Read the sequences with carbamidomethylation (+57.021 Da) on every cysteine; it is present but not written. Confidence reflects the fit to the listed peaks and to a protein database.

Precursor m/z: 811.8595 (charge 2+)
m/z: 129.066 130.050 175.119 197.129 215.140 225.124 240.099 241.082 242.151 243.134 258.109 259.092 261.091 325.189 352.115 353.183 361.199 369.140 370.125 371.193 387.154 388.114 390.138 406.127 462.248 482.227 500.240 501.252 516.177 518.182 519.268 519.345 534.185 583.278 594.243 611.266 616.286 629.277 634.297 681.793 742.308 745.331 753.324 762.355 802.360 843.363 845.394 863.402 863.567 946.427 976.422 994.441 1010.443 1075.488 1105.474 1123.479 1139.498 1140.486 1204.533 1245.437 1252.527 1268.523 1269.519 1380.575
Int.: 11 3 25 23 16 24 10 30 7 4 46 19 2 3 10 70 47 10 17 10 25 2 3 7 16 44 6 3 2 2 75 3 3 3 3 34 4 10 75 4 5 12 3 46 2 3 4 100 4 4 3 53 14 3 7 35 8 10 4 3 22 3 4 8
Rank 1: Q(deam)IQEEMTQDGTWR (99%)
Mods: deamidation on Q1 | Monoisotopic mass: 1621.7042 Da | Bond coverage: 11 of 12 | From protein: Cell division cycle-associated protein 4 (CDCA4, Q9BXL8) | Residues: 68-80 | Neutral mass: 1621.704 Da | Order not shown by the fragments: Q1-I2
Ion assignments: y1 (175.119); y2 (361.199); y3 (462.248); y4 (519.268); y5 (634.297); y6 (762.355); y7 (863.402); y8 (994.441); y9 (1123.479); y10 (1252.527); y11 (1380.575); b2 (243.134); b3 (371.193); b4 (500.240); b5 (629.277); y5-H2O (616.286); y6-NH3 (745.331); y7-H2O (845.394); y9-H2O (1105.474); y11-H2O 2+ (681.793); b2-H2O (225.124); b3-H2O (353.183); b4-H2O (482.227); b5-H2O (611.266); b6-H2O (742.308); b7-H2O (843.363); a2 (215.140); int(QE-H2O) (240.099); int(EE-H2O) (241.082); int(IQ) (242.151); int(QE) (258.109); int(EE) (259.092); int(EM) (261.091); int(QEE-H2O) (369.140); int(QEE) (387.154)

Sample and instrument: The specimen is from Homo sapiens. Digested with trypsin. Ions fragmented via HCD.